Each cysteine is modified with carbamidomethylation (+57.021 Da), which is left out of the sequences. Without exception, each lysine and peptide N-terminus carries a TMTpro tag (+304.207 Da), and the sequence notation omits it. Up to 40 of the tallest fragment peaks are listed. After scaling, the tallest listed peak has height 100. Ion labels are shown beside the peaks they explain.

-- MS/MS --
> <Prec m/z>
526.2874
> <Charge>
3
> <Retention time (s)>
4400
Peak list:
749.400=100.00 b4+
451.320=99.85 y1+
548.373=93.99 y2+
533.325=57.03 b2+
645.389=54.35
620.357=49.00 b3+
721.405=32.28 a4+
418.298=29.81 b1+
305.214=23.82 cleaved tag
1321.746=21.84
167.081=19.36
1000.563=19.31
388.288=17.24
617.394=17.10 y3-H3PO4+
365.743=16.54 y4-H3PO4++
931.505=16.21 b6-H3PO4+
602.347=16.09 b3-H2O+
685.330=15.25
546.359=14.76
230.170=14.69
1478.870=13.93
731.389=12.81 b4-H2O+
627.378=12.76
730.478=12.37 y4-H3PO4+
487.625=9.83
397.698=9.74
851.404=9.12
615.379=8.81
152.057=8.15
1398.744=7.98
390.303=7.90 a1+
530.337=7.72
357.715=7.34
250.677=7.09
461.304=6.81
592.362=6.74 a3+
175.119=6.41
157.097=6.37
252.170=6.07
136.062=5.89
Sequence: IDSEIS[Phospho]PK
How sure: high, 99%
Modifications: phosphorylation on S6
Elemental formula: C54[13C]14H116N11[15N]4O24P
Calculated mass: 1575.8406 Da
Precursor mass error: -0.2 ppm
Intensity explained: 66%
Precursor neutral mass: 1575.840 Da
Stretches of unproven order: I5-S6

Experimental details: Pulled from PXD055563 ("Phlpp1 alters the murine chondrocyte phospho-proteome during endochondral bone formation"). The sample was taken from Mus musculus. The study asks whether the phosphatases Phlpp1 and Phlpp2 regulate endochondral ossification and how their loss changes chondrocyte signaling. Chondrocytes from wild type, Phlpp1-/-, Phlpp2-/- and Phlpp1/2 double knockout mice were profiled by TMTpro-multiplexed total and phospho-proteomics, alongside transcriptomics. Sample conditions: material: chondrocytes; extract: phosphopeptide enriched (Fe-NTA); fraction: 06. Digestion protease: trypsin. Instrument of acquisition: Orbitrap Fusion Lumos.